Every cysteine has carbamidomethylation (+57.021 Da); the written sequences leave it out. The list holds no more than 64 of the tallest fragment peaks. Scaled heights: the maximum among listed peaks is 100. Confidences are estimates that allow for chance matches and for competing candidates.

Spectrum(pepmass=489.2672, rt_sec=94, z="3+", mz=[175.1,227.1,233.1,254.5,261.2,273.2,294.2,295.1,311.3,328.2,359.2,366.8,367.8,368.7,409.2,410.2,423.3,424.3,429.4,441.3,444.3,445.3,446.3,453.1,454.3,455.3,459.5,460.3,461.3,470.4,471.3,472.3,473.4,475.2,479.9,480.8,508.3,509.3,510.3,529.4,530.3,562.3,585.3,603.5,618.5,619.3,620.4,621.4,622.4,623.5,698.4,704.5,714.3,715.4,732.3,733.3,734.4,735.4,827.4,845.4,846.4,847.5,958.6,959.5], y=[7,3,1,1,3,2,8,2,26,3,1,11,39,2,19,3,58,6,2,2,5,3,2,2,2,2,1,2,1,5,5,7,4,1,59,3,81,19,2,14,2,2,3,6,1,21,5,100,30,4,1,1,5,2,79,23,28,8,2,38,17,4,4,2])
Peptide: LFDDAGLILVDFK
Confidence: 99%
Calculated monoisotopic mass: 1464.7864 Da; Precursor error: -4.5 ppm; Residues whose order the peaks leave open: L1-F2, D3-G6, F12-K13
Ions assigned: {"b2": 261.2, "y2": 294.2, "y5++": 311.3, "b7++": 366.8, "y6++": 367.8, "y3": 409.2, "y3 isotope": 410.2, "b8++": 423.3, "b9++": 479.9, "y4": 508.3, "y4 isotope": 509.3, "b10++": 529.4, "b6": 619.3, "b6 isotope": 620.4, "y5": 621.4, "y5 isotope": 622.4, "b7": 732.3, "b7 isotope": 733.3, "y6": 734.4, "y6 isotope": 735.4, "b8": 845.4, "b8 isotope": 846.4}

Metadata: Cleavage enzyme: trypsin. Spectra from LTQ Orbitrap Velos. Low-resolution MS/MS; allow 0.5 m/z on fragment masses.